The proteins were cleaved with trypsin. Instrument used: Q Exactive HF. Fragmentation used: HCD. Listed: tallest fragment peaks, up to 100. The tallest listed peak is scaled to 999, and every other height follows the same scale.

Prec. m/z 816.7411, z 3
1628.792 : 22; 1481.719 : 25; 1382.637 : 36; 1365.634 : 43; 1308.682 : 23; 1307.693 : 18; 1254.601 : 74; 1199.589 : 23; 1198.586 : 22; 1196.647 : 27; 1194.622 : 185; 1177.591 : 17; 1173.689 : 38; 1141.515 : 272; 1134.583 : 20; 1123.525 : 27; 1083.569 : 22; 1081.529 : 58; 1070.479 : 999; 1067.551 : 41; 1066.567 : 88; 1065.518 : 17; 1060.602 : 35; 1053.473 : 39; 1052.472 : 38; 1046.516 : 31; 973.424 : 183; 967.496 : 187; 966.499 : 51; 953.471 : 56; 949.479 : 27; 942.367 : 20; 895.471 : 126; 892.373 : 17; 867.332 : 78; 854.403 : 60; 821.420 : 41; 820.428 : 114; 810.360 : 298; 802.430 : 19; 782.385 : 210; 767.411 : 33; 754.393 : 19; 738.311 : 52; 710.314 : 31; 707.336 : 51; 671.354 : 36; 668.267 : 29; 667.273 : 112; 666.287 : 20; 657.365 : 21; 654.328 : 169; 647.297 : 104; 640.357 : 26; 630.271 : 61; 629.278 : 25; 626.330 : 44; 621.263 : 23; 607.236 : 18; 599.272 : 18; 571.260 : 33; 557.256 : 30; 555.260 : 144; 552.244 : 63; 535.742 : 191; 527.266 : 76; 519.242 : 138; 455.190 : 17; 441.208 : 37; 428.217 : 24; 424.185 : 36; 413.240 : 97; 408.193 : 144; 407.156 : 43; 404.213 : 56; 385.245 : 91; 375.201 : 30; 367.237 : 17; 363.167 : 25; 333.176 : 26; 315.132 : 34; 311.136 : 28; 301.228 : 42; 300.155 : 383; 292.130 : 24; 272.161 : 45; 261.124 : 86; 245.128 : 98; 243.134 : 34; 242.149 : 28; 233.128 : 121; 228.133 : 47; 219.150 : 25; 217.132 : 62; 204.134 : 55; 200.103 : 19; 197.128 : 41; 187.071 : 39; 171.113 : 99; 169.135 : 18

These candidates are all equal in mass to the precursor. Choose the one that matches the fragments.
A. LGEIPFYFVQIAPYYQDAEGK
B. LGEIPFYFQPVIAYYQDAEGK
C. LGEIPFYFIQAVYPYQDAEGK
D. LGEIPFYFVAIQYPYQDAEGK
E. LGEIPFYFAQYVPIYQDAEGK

The answer is A.

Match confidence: 99%
Interpreted peaks: 1070.479 is y9 | 300.155 is b3 | 810.360 is y7 | 1141.515 is y10 | 782.385 is internal-PFYFVQ | 535.742 is y9²⁺ | 967.496 is b8 | 1194.622 is b10 | 973.424 is y8 | 654.328 is internal-PFYFV | 408.193 is internal-PFY | 555.260 is internal-PFYF | 519.242 is y5 | 233.128 is internal-PY-CO | 820.428 is b7 | 667.273 is internal-PYYQD | 647.297 is y6 | 171.113 is b2 | 245.128 is internal-PF | 413.240 is b4 | 385.245 is a4 | 1066.567 is b9 | 261.124 is internal-PY | 1254.601 is y11 | 552.244 is internal-PYYQ | 217.132 is internal-PF-CO | 630.271 is y6-NH3 | 404.213 is y4 | 204.134 is y2 | 738.311 is internal-PYYQDA | 228.133 is internal-VQ | 272.161 is a3 | 1365.634 is y12-NH3 | 407.156 is internal-YQD | 187.071 is internal-GE | 1053.473 is y9-H2O+i | 1052.472 is y9-H2O | 424.185 is internal-PYY | 243.134 is internal-EI | 315.132 is internal-QDA | 571.260 is y10²⁺ | 375.201 is internal-FVQ | 311.136 is internal-FY | 242.149 is internal-QI | 949.479 is b8-H2O | 333.176 is y3 | 1481.719 is y13 | 292.130 is internal-YQ | 1628.792 is y14 | 657.365 is b6 | 1307.693 is b11 | 1177.591 is b10-NH3 | 455.190 is internal-YYQ